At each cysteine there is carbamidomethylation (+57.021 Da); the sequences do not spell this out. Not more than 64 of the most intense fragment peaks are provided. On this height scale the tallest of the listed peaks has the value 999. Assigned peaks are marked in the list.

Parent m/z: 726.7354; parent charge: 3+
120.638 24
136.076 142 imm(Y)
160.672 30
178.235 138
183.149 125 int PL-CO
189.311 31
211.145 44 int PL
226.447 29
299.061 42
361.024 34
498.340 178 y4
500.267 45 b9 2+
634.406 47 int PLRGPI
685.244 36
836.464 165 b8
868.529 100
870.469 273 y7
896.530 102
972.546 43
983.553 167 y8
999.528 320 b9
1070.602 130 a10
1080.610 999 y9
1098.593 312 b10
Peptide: SDPLRGPIYVPLNEEPLLR
Conf.: strong, 90%
Mods: none
Calculated monoisotopic mass: 2177.1845 Da
Error: -0.0 ppm
Bonds covered: 6 of 18
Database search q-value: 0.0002
Measured neutral mass: 2177.184 Da
Residues the ladder does not order: S1-I8, N13-E15, P16-R19

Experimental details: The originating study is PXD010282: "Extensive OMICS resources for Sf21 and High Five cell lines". The study covers Spodoptera frugiperda and Trichoplusia ni. Experimental condition: strain: High Five; material: cells; extract: tryptic peptides, high pH reversed-phase prefractionated; method: MaxQuant Andromeda peak list, HCD FTMS. Digestion of the proteins employed trypsin. The software merged each recognised isotope cluster into one peak at charge 1.